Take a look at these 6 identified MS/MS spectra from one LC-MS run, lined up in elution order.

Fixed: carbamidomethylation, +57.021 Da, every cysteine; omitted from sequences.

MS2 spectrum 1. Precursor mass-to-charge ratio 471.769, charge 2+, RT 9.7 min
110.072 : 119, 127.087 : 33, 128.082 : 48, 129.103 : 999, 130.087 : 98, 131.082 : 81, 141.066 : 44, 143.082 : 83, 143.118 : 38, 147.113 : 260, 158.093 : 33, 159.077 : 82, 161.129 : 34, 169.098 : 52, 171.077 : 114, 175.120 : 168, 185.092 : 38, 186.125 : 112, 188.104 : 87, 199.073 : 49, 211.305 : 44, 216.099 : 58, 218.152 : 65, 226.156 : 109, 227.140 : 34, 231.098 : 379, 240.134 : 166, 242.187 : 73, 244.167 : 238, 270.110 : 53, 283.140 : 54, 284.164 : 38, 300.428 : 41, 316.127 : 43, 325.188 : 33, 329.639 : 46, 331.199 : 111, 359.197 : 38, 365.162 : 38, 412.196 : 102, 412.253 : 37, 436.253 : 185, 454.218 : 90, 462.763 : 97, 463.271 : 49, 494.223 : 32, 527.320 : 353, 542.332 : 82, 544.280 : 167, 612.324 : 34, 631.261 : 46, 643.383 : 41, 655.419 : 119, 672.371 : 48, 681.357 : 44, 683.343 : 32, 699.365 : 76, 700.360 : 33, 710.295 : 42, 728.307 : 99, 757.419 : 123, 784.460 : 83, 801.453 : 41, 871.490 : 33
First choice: ASEKPVSPK
Confidence in the match: very high
Assignments:
110.072 : 119 "?", 127.087 : 33 "?", 128.082 : 48 "?", 129.103 : 999 "y1-H2O", 130.087 : 98 "y1-NH3", 131.082 : 81 "a2", 141.066 : 44 "b2-H2O", 143.082 : 83 "?", 143.118 : 38 "?", 147.113 : 260 "y1", 158.093 : 33 "?", 159.077 : 82 "b2", 161.129 : 34 "?", 169.098 : 52 "?", 171.077 : 114 "?", 175.120 : 168 "?", 185.092 : 38 "?", 186.125 : 112 "?", 188.104 : 87 "?", 199.073 : 49 "?", 211.305 : 44 "?", 216.099 : 58 "?", 218.152 : 65 "?", 226.156 : 109 "y2-H2O", 227.140 : 34 "y2-NH3", 231.098 : 379 "?", 240.134 : 166 "?", 242.187 : 73 "?", 244.167 : 238 "y2", 270.110 : 53 "b3-H2O", 283.140 : 54 "?", 284.164 : 38 "int(PVS)", 300.428 : 41 "?", 316.127 : 43 "?", 325.188 : 33 "?", 329.639 : 46 "?", 331.199 : 111 "y3", 359.197 : 38 "?", 365.162 : 38 "?", 412.196 : 102 "?", 412.253 : 37 "y4-H2O", 436.253 : 185 "y8^2", 454.218 : 90 "?", 462.763 : 97 "precursor-H2O^2", 463.271 : 49 "?", 494.223 : 32 "?", 527.320 : 353 "y5", 542.332 : 82 "?", 544.280 : 167 "?", 612.324 : 34 "?", 631.261 : 46 "?", 643.383 : 41 "?", 655.419 : 119 "y6", 672.371 : 48 "?", 681.357 : 44 "b7-H2O", 683.343 : 32 "?", 699.365 : 76 "b7", 700.360 : 33 "?", 710.295 : 42 "?", 728.307 : 99 "?", 757.419 : 123 "?", 784.460 : 83 "y7", 801.453 : 41 "?", 871.490 : 33 "y8"

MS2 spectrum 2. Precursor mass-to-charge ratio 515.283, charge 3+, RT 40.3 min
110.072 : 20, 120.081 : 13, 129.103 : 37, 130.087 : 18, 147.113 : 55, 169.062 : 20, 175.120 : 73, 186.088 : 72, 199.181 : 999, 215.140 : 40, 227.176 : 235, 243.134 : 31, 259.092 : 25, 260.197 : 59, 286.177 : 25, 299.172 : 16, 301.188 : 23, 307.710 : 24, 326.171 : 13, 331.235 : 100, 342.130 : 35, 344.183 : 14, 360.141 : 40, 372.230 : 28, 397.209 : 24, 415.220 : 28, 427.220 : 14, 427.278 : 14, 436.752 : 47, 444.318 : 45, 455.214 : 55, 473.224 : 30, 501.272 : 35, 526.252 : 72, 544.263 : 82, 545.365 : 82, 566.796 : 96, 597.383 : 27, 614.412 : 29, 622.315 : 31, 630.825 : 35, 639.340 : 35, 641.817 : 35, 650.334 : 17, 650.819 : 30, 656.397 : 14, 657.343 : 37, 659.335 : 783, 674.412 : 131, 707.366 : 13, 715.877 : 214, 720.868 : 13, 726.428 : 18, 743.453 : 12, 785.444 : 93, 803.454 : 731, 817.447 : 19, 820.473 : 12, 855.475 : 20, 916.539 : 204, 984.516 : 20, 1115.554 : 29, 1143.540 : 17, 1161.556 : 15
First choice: LLGQMEEEGILRR
Confidence in the match: very high
Assignments:
110.072 : 20 "?", 120.081 : 13 "?", 129.103 : 37 "?", 130.087 : 18 "?", 147.113 : 55 "?", 169.062 : 20 "?", 175.120 : 73 "y1", 186.088 : 72 "int(GQ)", 199.181 : 999 "a2", 215.140 : 40 "?", 227.176 : 235 "b2", 243.134 : 31 "?", 259.092 : 25 "int(EE)", 260.197 : 59 "?", 286.177 : 25 "?", 299.172 : 16 "int(LGQ)", 301.188 : 23 "?", 307.710 : 24 "y5^2", 326.171 : 13 "?", 331.235 : 100 "?", 342.130 : 35 "?", 344.183 : 14 "?", 360.141 : 40 "?", 372.230 : 28 "y6^2", 397.209 : 24 "?", 415.220 : 28 "?", 427.220 : 14 "?", 427.278 : 14 "y3-NH3", 436.752 : 47 "y7^2", 444.318 : 45 "?", 455.214 : 55 "?", 473.224 : 30 "?", 501.272 : 35 "y8^2", 526.252 : 72 "?", 544.263 : 82 "?", 545.365 : 82 "?", 566.796 : 96 "y9^2", 597.383 : 27 "y5-NH3", 614.412 : 29 "y5", 622.315 : 31 "y10-NH3^2", 630.825 : 35 "y10^2", 639.340 : 35 "?", 641.817 : 35 "?", 650.334 : 17 "y11-H2O^2", 650.819 : 30 "y11-NH3^2", 656.397 : 14 "?", 657.343 : 37 "?", 659.335 : 783 "y11^2", 674.412 : 131 "?", 707.366 : 13 "y12-NH3^2", 715.877 : 214 "y12^2", 720.868 : 13 "?", 726.428 : 18 "y6-NH3", 743.453 : 12 "y6", 785.444 : 93 "?", 803.454 : 731 "?", 817.447 : 19 "?", 820.473 : 12 "?", 855.475 : 20 "y7-NH3", 916.539 : 204 "?", 984.516 : 20 "y8-NH3", 1115.554 : 29 "y9-NH3", 1143.540 : 17 "?", 1161.556 : 15 "?"

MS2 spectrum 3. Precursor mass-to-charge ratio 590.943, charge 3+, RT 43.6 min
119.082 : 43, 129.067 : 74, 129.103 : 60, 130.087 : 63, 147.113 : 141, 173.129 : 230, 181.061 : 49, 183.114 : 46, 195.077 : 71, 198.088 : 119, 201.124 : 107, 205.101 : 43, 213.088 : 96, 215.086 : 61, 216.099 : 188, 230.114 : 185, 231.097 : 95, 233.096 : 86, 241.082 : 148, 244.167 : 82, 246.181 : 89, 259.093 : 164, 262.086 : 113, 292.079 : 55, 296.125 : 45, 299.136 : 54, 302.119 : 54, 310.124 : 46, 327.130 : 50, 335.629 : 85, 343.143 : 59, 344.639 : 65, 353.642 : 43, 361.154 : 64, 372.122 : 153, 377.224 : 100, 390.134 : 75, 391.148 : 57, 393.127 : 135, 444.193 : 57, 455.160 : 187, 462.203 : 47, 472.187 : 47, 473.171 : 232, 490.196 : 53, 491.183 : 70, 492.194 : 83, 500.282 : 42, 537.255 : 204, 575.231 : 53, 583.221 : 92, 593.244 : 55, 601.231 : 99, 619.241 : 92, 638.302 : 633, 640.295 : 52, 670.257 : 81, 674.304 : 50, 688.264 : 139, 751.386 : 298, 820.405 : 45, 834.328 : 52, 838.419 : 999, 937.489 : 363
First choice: EEMTQSQVSITCMVK
Confidence in the match: very high
Assignments:
119.082 : 43 "?", 129.067 : 74 "?", 129.103 : 60 "y1-H2O", 130.087 : 63 "y1-NH3", 147.113 : 141 "y1", 173.129 : 230 "int(SI-CO)", 181.061 : 49 "?", 183.114 : 46 "int(SI-H2O)", 195.077 : 71 "?", 198.088 : 119 "int(QS-H2O)", 201.124 : 107 "int(SI)", 205.101 : 43 "int(MT-CO)", 213.088 : 96 "?", 215.086 : 61 "int(MT-H2O)", 216.099 : 188 "int(QS)", 230.114 : 185 "int(TQ)", 231.097 : 95 "a2", 233.096 : 86 "int(MT)", 241.082 : 148 "b2-H2O", 244.167 : 82 "?", 246.181 : 89 "y2", 259.093 : 164 "b2", 262.086 : 113 "int(TC)", 292.079 : 55 "int(CM)", 296.125 : 45 "?", 299.136 : 54 "?", 302.119 : 54 "?", 310.124 : 46 "?", 327.130 : 50 "?", 335.629 : 85 "?", 343.143 : 59 "int(MTQ-H2O)", 344.639 : 65 "?", 353.642 : 43 "?", 361.154 : 64 "int(MTQ)", 372.122 : 153 "b3-H2O", 377.224 : 100 "y3", 390.134 : 75 "b3", 391.148 : 57 "int(CMV)", 393.127 : 135 "int(TCM)", 444.193 : 57 "?", 455.160 : 187 "?", 462.203 : 47 "int(SITC)", 472.187 : 47 "?", 473.171 : 232 "b4-H2O", 490.196 : 53 "int(EMTQ)", 491.183 : 70 "b4", 492.194 : 83 "int(TCMV)", 500.282 : 42 "?", 537.255 : 204 "y4", 575.231 : 53 "?", 583.221 : 92 "?", 593.244 : 55 "?", 601.231 : 99 "b5-H2O", 619.241 : 92 "b5", 638.302 : 633 "y5", 640.295 : 52 "?", 670.257 : 81 "?", 674.304 : 50 "?", 688.264 : 139 "b6-H2O", 751.386 : 298 "y6", 820.405 : 45 "y7-H2O", 834.328 : 52 "b7", 838.419 : 999 "y7", 937.489 : 363 "y8"

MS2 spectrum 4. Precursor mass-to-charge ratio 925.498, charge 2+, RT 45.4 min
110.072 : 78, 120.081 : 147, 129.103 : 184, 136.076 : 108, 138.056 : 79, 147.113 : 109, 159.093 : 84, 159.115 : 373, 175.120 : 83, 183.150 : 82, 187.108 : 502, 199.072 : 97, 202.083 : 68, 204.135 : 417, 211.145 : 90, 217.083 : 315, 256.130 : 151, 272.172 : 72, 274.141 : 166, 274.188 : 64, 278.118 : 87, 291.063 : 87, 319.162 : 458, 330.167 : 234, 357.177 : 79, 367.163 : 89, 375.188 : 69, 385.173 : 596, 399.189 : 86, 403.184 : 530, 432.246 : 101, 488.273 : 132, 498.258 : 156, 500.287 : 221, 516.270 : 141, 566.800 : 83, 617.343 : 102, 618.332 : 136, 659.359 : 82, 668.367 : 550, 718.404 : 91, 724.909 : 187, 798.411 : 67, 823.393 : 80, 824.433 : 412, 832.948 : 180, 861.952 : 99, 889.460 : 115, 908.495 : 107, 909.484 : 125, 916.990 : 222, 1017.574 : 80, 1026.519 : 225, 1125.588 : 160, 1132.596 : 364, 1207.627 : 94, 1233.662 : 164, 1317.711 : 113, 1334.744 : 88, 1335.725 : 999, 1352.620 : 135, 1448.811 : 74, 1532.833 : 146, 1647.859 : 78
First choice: SVSELPIVHRDWLNGK
Confidence in the match: high
Assignments:
110.072 : 78 "immonium H", 120.081 : 147 "?", 129.103 : 184 "y1-H2O", 136.076 : 108 "?", 138.056 : 79 "?", 147.113 : 109 "y1", 159.093 : 84 "immonium W", 159.115 : 373 "a2", 175.120 : 83 "?", 183.150 : 82 "?", 187.108 : 502 "b2", 199.072 : 97 "?", 202.083 : 68 "?", 204.135 : 417 "y2", 211.145 : 90 "?", 217.083 : 315 "?", 256.130 : 151 "b3-H2O", 272.172 : 72 "?", 274.141 : 166 "b3", 274.188 : 64 "?", 278.118 : 87 "?", 291.063 : 87 "?", 319.162 : 458 "?", 330.167 : 234 "int(SEL)", 357.177 : 79 "?", 367.163 : 89 "?", 375.188 : 69 "a4", 385.173 : 596 "b4-H2O", 399.189 : 86 "?", 403.184 : 530 "b4", 432.246 : 101 "?", 488.273 : 132 "a5", 498.258 : 156 "b5-H2O", 500.287 : 221 "?", 516.270 : 141 "b5", 566.800 : 83 "?", 617.343 : 102 "y5", 618.332 : 136 "?", 659.359 : 82 "y11-NH3^2", 668.367 : 550 "?", 718.404 : 91 "int(PIVHRD)", 724.909 : 187 "?", 798.411 : 67 "?", 823.393 : 80 "?", 824.433 : 412 "?", 832.948 : 180 "?", 861.952 : 99 "?", 889.460 : 115 "?", 908.495 : 107 "?", 909.484 : 125 "?", 916.990 : 222 "precursor-NH3^2", 1017.574 : 80 "?", 1026.519 : 225 "?", 1125.588 : 160 "?", 1132.596 : 364 "?", 1207.627 : 94 "?", 1233.662 : 164 "b11", 1317.711 : 113 "y11-NH3", 1334.744 : 88 "y11", 1335.725 : 999 "?", 1352.620 : 135 "?", 1448.811 : 74 "?", 1532.833 : 146 "b13", 1647.859 : 78 "?"

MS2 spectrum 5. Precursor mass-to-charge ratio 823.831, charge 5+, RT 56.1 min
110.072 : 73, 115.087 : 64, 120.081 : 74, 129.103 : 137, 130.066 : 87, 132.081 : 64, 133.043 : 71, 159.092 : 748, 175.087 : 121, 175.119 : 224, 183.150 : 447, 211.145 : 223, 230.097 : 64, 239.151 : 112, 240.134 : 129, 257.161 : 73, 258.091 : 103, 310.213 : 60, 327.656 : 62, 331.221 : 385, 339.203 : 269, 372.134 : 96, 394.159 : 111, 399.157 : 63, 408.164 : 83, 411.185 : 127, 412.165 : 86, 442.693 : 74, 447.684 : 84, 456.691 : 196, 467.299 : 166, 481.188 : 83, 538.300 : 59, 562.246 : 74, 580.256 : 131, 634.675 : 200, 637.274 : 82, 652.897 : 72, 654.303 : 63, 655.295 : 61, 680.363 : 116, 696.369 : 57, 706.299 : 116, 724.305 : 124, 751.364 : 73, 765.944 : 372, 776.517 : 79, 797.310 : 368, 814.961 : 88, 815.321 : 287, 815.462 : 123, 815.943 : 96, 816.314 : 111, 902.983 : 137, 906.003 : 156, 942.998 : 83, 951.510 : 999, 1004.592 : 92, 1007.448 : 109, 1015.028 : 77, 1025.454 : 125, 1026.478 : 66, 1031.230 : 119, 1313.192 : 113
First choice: CLHSVGCPLPLQKPLVNNWPCNPELTLIAHLPDRR
Confidence in the match: high
Assignments:
110.072 : 73 "immonium H", 115.087 : 64 "?", 120.081 : 74 "?", 129.103 : 137 "?", 130.066 : 87 "?", 132.081 : 64 "?", 133.043 : 71 "a1", 159.092 : 748 "immonium W", 175.087 : 121 "?", 175.119 : 224 "y1", 183.150 : 447 "int(PL-CO)", 211.145 : 223 "int(PL)", 230.097 : 64 "int(CP-CO)", 239.151 : 112 "?", 240.134 : 129 "?", 257.161 : 73 "int(QK)", 258.091 : 103 "int(CP)", 310.213 : 60 "int(PLV)", 327.656 : 62 "b6^2", 331.221 : 385 "y2", 339.203 : 269 "int(PLQ)", 372.134 : 96 "int(PCN)", 394.159 : 111 "?", 399.157 : 63 "?", 408.164 : 83 "?", 411.185 : 127 "b3", 412.165 : 86 "?", 442.693 : 74 "?", 447.684 : 84 "?", 456.691 : 196 "?", 467.299 : 166 "int(PLQK)", 481.188 : 83 "?", 538.300 : 59 "int(PLVNN)", 562.246 : 74 "?", 580.256 : 131 "?", 634.675 : 200 "y16^3", 637.274 : 82 "?", 652.897 : 72 "y11^2", 654.303 : 63 "b6", 655.295 : 61 "?", 680.363 : 116 "?", 696.369 : 57 "?", 706.299 : 116 "?", 724.305 : 124 "?", 751.364 : 73 "?", 765.944 : 372 "y13^2", 776.517 : 79 "?", 797.310 : 368 "?", 814.961 : 88 "?", 815.321 : 287 "?", 815.462 : 123 "?", 815.943 : 96 "?", 816.314 : 111 "?", 902.983 : 137 "y15^2", 906.003 : 156 "?", 942.998 : 83 "y16-NH3^2", 951.510 : 999 "y16^2", 1004.592 : 92 "?", 1007.448 : 109 "?", 1015.028 : 77 "?", 1025.454 : 125 "?", 1026.478 : 66 "?", 1031.230 : 119 "y26^3", 1313.192 : 113 "y22^2"

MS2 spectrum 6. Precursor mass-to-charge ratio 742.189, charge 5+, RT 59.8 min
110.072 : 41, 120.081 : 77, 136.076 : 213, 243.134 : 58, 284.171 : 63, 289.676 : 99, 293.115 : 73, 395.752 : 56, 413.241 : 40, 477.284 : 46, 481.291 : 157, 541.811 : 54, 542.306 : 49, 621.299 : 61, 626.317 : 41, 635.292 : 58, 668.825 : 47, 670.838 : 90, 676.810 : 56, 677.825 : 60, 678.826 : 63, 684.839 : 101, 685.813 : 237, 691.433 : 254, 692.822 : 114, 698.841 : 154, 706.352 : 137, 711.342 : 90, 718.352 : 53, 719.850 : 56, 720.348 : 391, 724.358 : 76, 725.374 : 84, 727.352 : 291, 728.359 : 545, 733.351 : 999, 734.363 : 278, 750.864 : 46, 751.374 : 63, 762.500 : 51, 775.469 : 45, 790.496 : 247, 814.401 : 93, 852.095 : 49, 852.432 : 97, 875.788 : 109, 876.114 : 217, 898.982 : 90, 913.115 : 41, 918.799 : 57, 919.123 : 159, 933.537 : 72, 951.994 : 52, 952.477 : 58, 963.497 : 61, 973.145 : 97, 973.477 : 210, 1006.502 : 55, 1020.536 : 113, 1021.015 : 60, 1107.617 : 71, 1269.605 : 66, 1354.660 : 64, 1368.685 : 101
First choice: RPAGVPLVYEALSWQHGVFVGAAMRSEATAAAEHK
Confidence in the match: high
Assignments:
110.072 : 41 "immonium H", 120.081 : 77 "immonium F", 136.076 : 213 "immonium Y", 243.134 : 58 "y7^3", 284.171 : 63 "y2", 289.676 : 99 "b6^2", 293.115 : 73 "?", 395.752 : 56 "b8^2", 413.241 : 40 "?", 477.284 : 46 "b9^2", 481.291 : 157 "b5", 541.811 : 54 "b10^2", 542.306 : 49 "?", 621.299 : 61 "?", 626.317 : 41 "y6", 635.292 : 58 "?", 668.825 : 47 "?", 670.838 : 90 "?", 676.810 : 56 "?", 677.825 : 60 "y13-H2O^2", 678.826 : 63 "?", 684.839 : 101 "?", 685.813 : 237 "?", 691.433 : 254 "b7", 692.822 : 114 "?", 698.841 : 154 "?", 706.352 : 137 "?", 711.342 : 90 "?", 718.352 : 53 "?", 719.850 : 56 "?", 720.348 : 391 "?", 724.358 : 76 "?", 725.374 : 84 "?", 727.352 : 291 "?", 728.359 : 545 "?", 733.351 : 999 "?", 734.363 : 278 "?", 750.864 : 46 "y15^2", 751.374 : 63 "?", 762.500 : 51 "a8", 775.469 : 45 "?", 790.496 : 247 "b8", 814.401 : 93 "y23^3", 852.095 : 49 "y24^3", 852.432 : 97 "y24^3+i", 875.788 : 109 "y25^3", 876.114 : 217 "?", 898.982 : 90 "?", 913.115 : 41 "?", 918.799 : 57 "y26^3", 919.123 : 159 "?", 933.537 : 72 "?", 951.994 : 52 "y19^2", 952.477 : 58 "?", 963.497 : 61 "?", 973.145 : 97 "y27^3", 973.477 : 210 "y27^3+i", 1006.502 : 55 "?", 1020.536 : 113 "?", 1021.015 : 60 "?", 1107.617 : 71 "?", 1269.605 : 66 "?", 1354.660 : 64 "y13-H2O", 1368.685 : 101 "y26-H2O^2"

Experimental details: Species: Homo sapiens. Protein digestion was performed with trypsin. Setup: Q Exactive, HCD.